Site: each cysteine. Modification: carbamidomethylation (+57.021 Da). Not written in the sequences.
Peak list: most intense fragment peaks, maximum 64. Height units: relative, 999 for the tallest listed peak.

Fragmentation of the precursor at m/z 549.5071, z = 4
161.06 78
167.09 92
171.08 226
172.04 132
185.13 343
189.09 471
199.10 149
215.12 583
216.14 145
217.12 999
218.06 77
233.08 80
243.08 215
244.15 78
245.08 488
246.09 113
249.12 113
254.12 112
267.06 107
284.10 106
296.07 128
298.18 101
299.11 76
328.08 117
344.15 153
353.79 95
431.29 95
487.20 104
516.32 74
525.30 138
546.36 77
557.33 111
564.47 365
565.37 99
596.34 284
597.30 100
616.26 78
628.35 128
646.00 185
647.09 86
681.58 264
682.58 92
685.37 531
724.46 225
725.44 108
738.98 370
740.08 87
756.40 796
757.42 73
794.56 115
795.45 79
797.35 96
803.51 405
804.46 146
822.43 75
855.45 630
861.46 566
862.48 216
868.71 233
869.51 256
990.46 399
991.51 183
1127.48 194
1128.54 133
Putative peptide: LESEMEDAYHEHQANLLR(+10.01)
Estimated confidence: firm, 99%
Chemical formula: C86[13C]6H141N23[15N]4O33S | Monoisotopic mass: 2193.9989 Da | Precursor error: +0.2 ppm | Protein match: Splicing factor, proline- and glutamine-rich (SFPQ, P23246) | Location: 519-536 | Species: Homo sapiens | Neutral mass: 2193.999 Da
What each peak is: 215.12 is a2, 861.46 is y7, 803.51 is y13 2+, 990.46 is y8, 738.98 is y12 2+, 564.47 is y9 2+, 185.13 is y1, 596.34 is y5, 681.58 is y11 2+, 724.46 is y6, 862.48 is y7 iso1, 243.08 is b2, 1127.48 is y9, 646.00 is y10 2+, 991.51 is y8 iso1, 525.30 is y4, 1128.54 is y9 iso1, 725.44 is y6 iso1, 298.18 is y2, 597.30 is y5 iso1, 167.09 is y1-H2O

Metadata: Origin (species): Homo sapiens. Hsp90β immunopurified, SDS-PAGE, trypsin/LysC digestion, SILAC heavy reference mixed 1:1; or miST digestion with TiO2 phosphopeptide enrichment. Orbitrap Fusion, nanoLC C18, PRM or DDA. These spectra were measured on Orbitrap Fusion. Low-resolution MS/MS; allow 0.5 m/z on fragment masses.